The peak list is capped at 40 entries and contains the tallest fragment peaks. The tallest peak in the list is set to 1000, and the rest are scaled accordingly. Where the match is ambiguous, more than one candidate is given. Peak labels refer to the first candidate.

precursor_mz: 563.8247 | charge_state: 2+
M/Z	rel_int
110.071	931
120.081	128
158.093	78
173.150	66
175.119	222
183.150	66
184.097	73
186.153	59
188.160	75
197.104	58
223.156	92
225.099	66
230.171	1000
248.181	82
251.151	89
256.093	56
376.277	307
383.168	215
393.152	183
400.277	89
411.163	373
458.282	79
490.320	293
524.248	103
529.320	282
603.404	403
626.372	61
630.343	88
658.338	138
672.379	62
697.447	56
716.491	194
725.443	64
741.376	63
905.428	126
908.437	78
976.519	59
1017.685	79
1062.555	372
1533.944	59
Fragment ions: 110.071 (Imm-H), 197.104 (internal SH-CO), 223.156 (internal HL-CO), 225.099 (internal SH), 230.171 (tag ion), 251.151 (internal HL), 256.093 (b(3)-H2O), 376.277 (y(1)), 383.168 (a(4)), 393.152 (b(4)-H2O), 411.163 (b(4)), 490.320 (y(2)), 524.248 (b(5)), 603.404 (y(3)), 716.491 (y(4))
Leading candidate: [Acetyl]-GSSHLLNK[TMT6plex], 98%
Precursor error: +0.3 ppm; Explained intensity: 63%; Bonds covered: 4 of 7; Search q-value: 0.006; From protein: C-terminal-binding protein 1 (CTBP1, Q13363); Location: 2-9; Measured neutral mass: 1125.635 Da; Order taken from the database: G1-H4

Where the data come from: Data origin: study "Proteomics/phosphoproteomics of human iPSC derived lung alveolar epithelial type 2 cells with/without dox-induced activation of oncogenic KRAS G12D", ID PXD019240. The analysed material came from Homo sapiens. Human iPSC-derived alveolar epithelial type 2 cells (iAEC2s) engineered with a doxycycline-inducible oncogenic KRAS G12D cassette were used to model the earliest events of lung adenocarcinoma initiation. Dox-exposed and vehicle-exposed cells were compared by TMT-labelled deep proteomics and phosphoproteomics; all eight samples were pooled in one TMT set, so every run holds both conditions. The sample: strain: iPSC line with NKX2-1 GFP and SFTPC tdTomato reporters; material: iPSC-derived alveolar epithelial type 2 cells; genotype: doxycycline-inducible KRAS G12D in AAVS1; extract: whole proteome; tmt mix: doxycycline vs vehicle. The proteins had been digested by trypsin. Acquisition instrument: Q Exactive HF-X. The peak lists were processed by MaxQuant, which moves fragments of known charge to their 1+ m/z.